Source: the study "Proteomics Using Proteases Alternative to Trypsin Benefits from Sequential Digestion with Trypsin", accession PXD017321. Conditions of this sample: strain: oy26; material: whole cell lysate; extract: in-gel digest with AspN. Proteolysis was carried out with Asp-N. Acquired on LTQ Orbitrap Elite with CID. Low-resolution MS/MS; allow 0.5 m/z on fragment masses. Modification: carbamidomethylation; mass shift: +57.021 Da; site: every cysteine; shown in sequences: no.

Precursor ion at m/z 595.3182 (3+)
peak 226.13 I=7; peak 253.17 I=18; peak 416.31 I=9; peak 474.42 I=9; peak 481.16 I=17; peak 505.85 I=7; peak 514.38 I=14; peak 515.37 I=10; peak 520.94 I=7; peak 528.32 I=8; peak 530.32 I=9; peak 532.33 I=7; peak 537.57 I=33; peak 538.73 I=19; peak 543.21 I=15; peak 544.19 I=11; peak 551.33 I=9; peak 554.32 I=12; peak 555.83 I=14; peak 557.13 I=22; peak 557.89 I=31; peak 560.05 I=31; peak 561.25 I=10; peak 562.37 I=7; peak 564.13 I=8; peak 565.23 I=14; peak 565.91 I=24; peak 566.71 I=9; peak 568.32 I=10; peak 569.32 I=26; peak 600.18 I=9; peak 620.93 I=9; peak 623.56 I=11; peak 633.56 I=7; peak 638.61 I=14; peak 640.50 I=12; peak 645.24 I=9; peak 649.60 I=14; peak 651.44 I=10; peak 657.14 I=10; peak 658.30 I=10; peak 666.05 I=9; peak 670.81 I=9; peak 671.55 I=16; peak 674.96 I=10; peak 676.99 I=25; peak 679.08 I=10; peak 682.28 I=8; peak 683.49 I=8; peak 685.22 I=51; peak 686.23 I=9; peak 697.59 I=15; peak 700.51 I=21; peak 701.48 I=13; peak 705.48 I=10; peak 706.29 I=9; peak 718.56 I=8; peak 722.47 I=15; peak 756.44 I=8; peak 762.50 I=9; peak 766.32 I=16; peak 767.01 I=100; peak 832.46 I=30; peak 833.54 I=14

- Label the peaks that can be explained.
  537.57 y4 | 700.51 y5 +Y | 600.18 y10++ | 649.60 y11++ +V | 685.22 y12++ +A | 253.17 b2 +DH | 416.31 b3 +Y | 756.44 b7 | 568.32 b5-H2O | 543.21 b10++ or y9++

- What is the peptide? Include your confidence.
  - DHYAVLGLSKYRYKA [strong]

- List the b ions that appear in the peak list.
  b2, b3 and b7.

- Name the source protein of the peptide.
  Zuotin (zuo1, Q9Y7I8), residues 97 to 111.

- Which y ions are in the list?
  y4, y5, y10, y11 and y12.

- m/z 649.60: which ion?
  m/z 649.60: y11++, the last 11 residues (VLGLSKYRYKA), charge 2+.